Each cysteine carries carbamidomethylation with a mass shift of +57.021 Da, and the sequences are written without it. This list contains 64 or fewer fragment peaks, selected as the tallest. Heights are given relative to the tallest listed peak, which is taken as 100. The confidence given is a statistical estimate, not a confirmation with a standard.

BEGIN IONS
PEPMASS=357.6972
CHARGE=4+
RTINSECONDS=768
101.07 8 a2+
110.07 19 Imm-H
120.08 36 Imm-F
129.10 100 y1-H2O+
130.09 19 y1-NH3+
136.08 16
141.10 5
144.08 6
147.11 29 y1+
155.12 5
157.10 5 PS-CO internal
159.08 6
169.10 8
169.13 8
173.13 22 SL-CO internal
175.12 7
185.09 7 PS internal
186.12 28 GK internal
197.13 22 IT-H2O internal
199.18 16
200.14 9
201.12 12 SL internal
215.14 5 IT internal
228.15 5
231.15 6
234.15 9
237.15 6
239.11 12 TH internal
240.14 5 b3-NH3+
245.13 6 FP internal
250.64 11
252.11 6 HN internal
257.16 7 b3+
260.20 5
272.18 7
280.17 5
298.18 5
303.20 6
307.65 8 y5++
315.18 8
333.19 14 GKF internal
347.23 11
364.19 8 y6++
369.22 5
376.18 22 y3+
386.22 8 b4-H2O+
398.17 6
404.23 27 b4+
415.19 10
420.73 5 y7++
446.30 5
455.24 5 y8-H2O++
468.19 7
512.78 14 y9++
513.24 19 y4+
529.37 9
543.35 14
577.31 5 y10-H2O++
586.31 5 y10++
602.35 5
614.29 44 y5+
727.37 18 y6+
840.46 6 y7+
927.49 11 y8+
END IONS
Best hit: AGKFPSLITHNDK
P(correct): 0.99
Close rivals: -
Modified residues: none | Calculated mass: 1426.7569 Da | Error: +2.0 ppm | Explained intensity: 71% | Bond coverage: 9 of 12 | Residues whose order the peaks leave open: A1-K3, N11-D12

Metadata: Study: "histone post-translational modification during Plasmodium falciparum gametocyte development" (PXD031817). The sample originates from Plasmodium falciparum 3D7. Digest: trypsin. The spectra were recorded on Q Exactive Plus.